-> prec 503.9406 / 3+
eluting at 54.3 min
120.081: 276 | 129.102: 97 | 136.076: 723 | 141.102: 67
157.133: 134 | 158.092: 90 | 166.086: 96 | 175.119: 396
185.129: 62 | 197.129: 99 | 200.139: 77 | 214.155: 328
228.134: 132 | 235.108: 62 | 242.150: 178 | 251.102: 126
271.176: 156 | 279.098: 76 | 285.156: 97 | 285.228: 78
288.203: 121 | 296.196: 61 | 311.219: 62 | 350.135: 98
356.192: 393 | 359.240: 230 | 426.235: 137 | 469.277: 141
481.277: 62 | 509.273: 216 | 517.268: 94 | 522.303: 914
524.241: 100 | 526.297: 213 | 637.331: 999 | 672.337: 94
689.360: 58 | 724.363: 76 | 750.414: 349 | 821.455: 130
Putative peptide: (cam)-ALNLGYALDYALR - 0.75
Neutral mass: 1508.800 Da
Peak identities: immonium Y 136.08; internal AL-28 157.13; y1-17 158.09; y1 175.12; internal AL 185.13; internal LN-28 200.14; a2 214.16; internal LN 228.13; internal YA 235.11; b2 242.15; internal DY-28 251.10; y2-17 271.18; internal DY 279.10; internal NLG 285.16; y2 288.20; internal DYA 350.14; b3 356.19; y3 359.24; b4 469.28; b5-17 509.27; y4 522.30; b5 526.30; y5 637.33; b6-17 672.34; b6 689.36; y6 750.41; y7 821.46

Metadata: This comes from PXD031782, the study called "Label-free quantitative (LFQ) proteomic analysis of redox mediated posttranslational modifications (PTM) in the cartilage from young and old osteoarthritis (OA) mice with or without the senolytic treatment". This sample is of Mus musculus origin. Sample conditions: strain: C57BL/6; material: knee joint cartilage; health: osteoarthritis (anterior cruciate ligament transection). Peptides were generated by digestion with trypsin. Mass spectrometer: Q Exactive HF.